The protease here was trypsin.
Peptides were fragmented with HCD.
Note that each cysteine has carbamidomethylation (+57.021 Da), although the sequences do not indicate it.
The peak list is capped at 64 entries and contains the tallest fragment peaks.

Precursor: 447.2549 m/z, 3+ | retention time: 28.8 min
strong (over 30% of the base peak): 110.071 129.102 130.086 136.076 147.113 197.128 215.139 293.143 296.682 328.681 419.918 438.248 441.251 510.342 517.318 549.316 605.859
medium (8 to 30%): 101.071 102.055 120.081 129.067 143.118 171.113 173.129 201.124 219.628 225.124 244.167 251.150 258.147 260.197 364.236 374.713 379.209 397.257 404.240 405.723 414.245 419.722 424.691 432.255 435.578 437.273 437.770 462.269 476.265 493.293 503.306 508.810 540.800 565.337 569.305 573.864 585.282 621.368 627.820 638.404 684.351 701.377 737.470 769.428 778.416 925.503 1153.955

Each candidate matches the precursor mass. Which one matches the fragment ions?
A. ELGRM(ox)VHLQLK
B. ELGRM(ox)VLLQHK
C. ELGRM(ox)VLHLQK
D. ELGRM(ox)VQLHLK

Option: D; peptide: ELGRM(ox)VQLHLK.

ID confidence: 0.99
Identified fragments:
imm(Q)	101.071
a1	102.055
imm(H)	110.071
y1-H2O	129.102
y1-NH3	130.086
internal LG-CO	143.118
y1	147.113
internal LG	171.113
a2	215.139
b4-H2O²⁺	219.628
b2-H2O	225.124
internal LH	251.150
y2	260.197
b5-H2O²⁺	293.143
internal LHL	364.236
internal QLH	379.209
y3	397.257
y10³⁺	404.240
b4-H2O	438.248
precursor-H2O³⁺	441.251
y4	510.342
y9-CH4SO²⁺	517.318
y9-NH3²⁺	540.800
y9²⁺	549.316
y10-CH4SO²⁺	573.864
b5-H2O	585.282
y10²⁺	605.859
y5-NH3	621.368
y5	638.404
b6-H2O	684.351
y6	737.470
b8-H2O	925.503